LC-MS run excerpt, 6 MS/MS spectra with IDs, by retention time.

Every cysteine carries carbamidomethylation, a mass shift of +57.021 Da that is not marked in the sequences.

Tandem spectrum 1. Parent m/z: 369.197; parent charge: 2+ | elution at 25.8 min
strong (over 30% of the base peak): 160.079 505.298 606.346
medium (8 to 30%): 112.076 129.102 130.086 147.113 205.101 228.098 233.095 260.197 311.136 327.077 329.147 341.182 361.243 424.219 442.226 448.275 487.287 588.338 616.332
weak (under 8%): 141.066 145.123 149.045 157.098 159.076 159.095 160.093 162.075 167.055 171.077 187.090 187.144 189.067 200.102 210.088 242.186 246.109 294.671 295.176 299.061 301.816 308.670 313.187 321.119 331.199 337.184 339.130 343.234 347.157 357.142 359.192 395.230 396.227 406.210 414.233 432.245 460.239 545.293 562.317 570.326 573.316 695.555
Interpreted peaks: 147.11 is y1, 260.20 is y2, 361.24 is y3, 448.28 is y4, 505.30 is y5, 606.35 is y6, 233.10 is b2, 129.10 is y1-H2O, 130.09 is y1-NH3, 242.19 is y2-H2O, 343.23 is y3-H2O, 487.29 is y5-H2O, 588.34 is y6-H2O, 294.67 is y6-H2O++, 205.10 is a2, 141.07 is int. TG-H2O, 159.08 is int. TG, 228.10 is int. TGS-H2O, 246.11 is int. TGS, 347.16 is int. TGST, 359.19 is int. GSTL
Proposed sequence: MTGSTLK 99%
Mods: none
Molecular formula: C30H56N8O11S
Species: Homo sapiens

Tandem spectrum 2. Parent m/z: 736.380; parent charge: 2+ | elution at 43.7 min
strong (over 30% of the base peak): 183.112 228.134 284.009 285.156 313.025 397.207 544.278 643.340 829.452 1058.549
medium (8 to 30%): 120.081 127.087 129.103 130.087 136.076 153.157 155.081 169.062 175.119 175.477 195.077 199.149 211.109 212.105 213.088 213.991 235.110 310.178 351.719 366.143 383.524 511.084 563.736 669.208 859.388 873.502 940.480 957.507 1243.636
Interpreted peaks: 310.18 is y2, 397.21 is y3, 544.28 is y4, 643.34 is y5, 829.45 is y7, 957.51 is y8, 1058.55 is y9, 1243.64 is y11, 228.13 is b2, 285.16 is b3, 129.10 is y1-H2O, 130.09 is y1-NH3, 940.48 is y8-NH3, 211.11 is b2-NH3, 235.11 is int. FS, 120.08 is immonium F, 136.08 is immonium Y
Proposed sequence: INGQTQSVVFSYK via the M+1 peak 90%
Mods: none
Molecular formula: C66H103N17O21
Species: Homo sapiens

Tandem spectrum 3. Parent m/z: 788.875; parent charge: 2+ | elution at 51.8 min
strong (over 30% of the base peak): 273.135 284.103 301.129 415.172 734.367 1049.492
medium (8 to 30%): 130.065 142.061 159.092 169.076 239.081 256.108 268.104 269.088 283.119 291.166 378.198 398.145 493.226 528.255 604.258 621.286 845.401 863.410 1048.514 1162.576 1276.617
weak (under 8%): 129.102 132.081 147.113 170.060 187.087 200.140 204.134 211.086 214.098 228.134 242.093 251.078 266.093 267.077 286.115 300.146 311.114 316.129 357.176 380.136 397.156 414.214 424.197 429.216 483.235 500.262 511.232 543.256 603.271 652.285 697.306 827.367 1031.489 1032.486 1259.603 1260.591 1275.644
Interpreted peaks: 147.11 is y1, 204.13 is y2, 291.17 is y3, 378.20 is y4, 493.23 is y5, 621.29 is y6, 734.37 is y7, 863.41 is y8, 1049.49 is y9, 1162.58 is y10, 1276.62 is y11, 301.13 is b2, 415.17 is b3, 528.26 is b4, 129.10 is y1-H2O, 603.27 is y6-H2O, 604.26 is y6-NH3, 845.40 is y8-H2O, 1031.49 is y9-H2O, 283.12 is b2-H2O, 284.10 is b2-NH3, 398.15 is b3-NH3, 511.23 is b4-NH3, 697.31 is b5-NH3, 273.14 is a2, 500.26 is a4, 200.14 is int. NI-CO, 228.13 is int. NI, 316.13 is int. WQ[Deamidated], 357.18 is int. IQD, 414.21 is int. WNI, 429.22 is int. IWQ[Deamidated], 543.26 is int. NIWQ[Deamidated], 159.09 is immonium W, 1032.49 is y9-H2O M+1
Proposed sequence: NWNIWQ[Deamidated]IQDSSGK 99%
Mods: deamidation on Q6
Molecular formula: C70H101N19O23
Species: Homo sapiens

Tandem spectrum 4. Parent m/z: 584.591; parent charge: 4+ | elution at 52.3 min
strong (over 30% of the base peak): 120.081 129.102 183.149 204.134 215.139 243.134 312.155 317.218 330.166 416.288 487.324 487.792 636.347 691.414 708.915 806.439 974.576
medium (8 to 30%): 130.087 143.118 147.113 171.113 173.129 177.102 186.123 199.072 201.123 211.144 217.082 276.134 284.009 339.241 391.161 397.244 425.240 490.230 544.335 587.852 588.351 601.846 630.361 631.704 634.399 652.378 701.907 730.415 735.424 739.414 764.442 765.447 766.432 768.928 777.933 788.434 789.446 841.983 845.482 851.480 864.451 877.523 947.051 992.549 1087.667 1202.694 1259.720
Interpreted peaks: 147.11 is y1, 204.13 is y2, 317.22 is y3, 416.29 is y4, 487.32 is y5, 691.41 is y7, 806.44 is y8, 777.93 is y15++, 841.98 is y16++, 947.05 is y18++, 631.70 is y18+++, 243.13 is b2, 330.17 is b3, 708.92 is b13++, 851.48 is b16++, 730.42 is b21+++, 129.10 is y1-H2O, 130.09 is y1-NH3, 186.12 is y2-H2O, 788.43 is y8-H2O, 768.93 is y15-H2O++, 312.16 is b3-H2O, 425.24 is b4-H2O, 215.14 is a2, 143.12 is int. AV-CO, 171.11 is int. AV, 173.13 is int. SL-CO, 183.15 is int. LP-CO, 199.07 is int. ES-H2O, 201.12 is int. SL, 211.14 is int. LP, 217.08 is int. ES, 276.13 is int. GFA, 339.24 is int. PIK, 391.16 is int. DGFA, 636.35 is int. PRGPID, 120.08 is immonium F
Proposed sequence: IESLPIKPRGPIDIDGFAVLGK 99%
Mods: none
Molecular formula: C108H179N27O30
Species: Homo sapiens

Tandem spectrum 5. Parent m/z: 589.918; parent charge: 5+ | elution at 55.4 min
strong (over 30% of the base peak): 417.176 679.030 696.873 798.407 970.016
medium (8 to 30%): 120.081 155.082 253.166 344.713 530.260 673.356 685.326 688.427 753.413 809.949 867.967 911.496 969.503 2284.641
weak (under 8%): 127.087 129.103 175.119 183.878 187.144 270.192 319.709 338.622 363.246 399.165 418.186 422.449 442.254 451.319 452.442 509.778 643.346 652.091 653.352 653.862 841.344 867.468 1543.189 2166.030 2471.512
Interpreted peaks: 175.12 is y1, 688.43 is y6, 344.71 is y6++, 653.35 is y11++, 696.87 is y12++, 753.41 is y13++, 809.95 is y14++, 867.47 is y15++, 969.50 is y17++, 679.03 is y18+++, 270.19 is b2, 798.41 is b7, 911.50 is b8, 253.17 is b2-NH3, 127.09 is b2-NH3++, 155.08 is int. PG, 417.18 is int. PGFD, 530.26 is int. PGFDL, 643.35 is int. PGFDLI, 120.08 is immonium F, 867.97 is y15++ M+1
Proposed sequence: IRIGQDDLPGFDLISQFQVDKAASRR 90%
Mods: none
Molecular formula: C129H209N39O40
Species: Homo sapiens

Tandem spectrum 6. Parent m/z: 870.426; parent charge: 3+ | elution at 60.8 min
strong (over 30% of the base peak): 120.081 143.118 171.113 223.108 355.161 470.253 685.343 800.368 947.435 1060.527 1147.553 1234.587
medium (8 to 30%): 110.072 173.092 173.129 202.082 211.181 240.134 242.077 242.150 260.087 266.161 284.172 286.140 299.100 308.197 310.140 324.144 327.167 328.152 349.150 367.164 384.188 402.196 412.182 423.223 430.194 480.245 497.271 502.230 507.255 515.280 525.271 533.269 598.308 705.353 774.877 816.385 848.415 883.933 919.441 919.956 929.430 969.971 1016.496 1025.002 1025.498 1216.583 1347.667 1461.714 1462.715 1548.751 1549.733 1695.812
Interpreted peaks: 284.17 is y2, 470.25 is y3, 598.31 is y4, 685.34 is y5, 800.37 is y6, 947.44 is y7, 1060.53 is y8, 1147.55 is y9, 1234.59 is y10, 1347.67 is y11, 1461.71 is y12, 1548.75 is y13, 774.88 is y13++, 1695.81 is y14, 848.42 is y14++, 883.93 is y15++, 919.44 is y16++, 969.97 is y17++, 171.11 is b2, 286.14 is b3, 430.19 is b5, 1462.72 is b15, 1549.73 is b16, 266.16 is y2-H2O, 929.43 is y7-H2O, 1216.58 is y10-H2O, 1025.00 is y18-H2O++, 1025.50 is y18-NH3++, 412.18 is b5-H2O, 525.27 is b6-H2O, 143.12 is a2, 402.20 is a5, 173.09 is int. TA, 202.08 is int. SN, 242.08 is int. DGS-H2O, 242.15 is int. LQ, 260.09 is int. DGS, 324.14 is int. WH, 349.15 is int. FSN, 110.07 is immonium H, 120.08 is immonium F
Proposed sequence: GLDGSLQTAAFSNLSSLFDSQWHK 99%
Mods: none
Molecular formula: C116H173N31O38
Species: Homo sapiens

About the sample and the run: The origin of the sample is Homo sapiens. Enzyme: trypsin. Spectra were acquired by HCD fragmentation.